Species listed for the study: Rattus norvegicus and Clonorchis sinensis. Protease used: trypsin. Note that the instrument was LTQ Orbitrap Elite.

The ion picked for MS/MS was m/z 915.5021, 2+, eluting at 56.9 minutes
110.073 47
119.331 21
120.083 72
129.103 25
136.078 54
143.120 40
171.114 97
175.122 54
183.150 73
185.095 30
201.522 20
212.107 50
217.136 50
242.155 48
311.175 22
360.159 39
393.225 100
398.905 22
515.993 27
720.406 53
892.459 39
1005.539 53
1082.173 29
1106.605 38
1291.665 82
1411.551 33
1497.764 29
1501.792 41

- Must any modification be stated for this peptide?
  No, none to report.

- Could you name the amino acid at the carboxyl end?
  R, that is, arginine.

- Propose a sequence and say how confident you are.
  AVASPIGQTIGDIVDAFR (confidence 99%)

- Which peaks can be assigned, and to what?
  175.122 (y1) | 393.225 (y3) | 720.406 (y6) | 892.459 (y8) | 1005.539 (y9) | 1106.605 (y10) | 1291.665 (y12) | 1501.792 (y14) | 171.114 (b2) | 311.175 (b4-H2O) | 143.120 (a2) | 120.083 (immonium F)

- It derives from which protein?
  Fatty acid amide hydrolase (CSKR_104339, A0A8T1MR98, Clonorchis sinensis), residues 320 to 337.

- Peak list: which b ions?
  b2.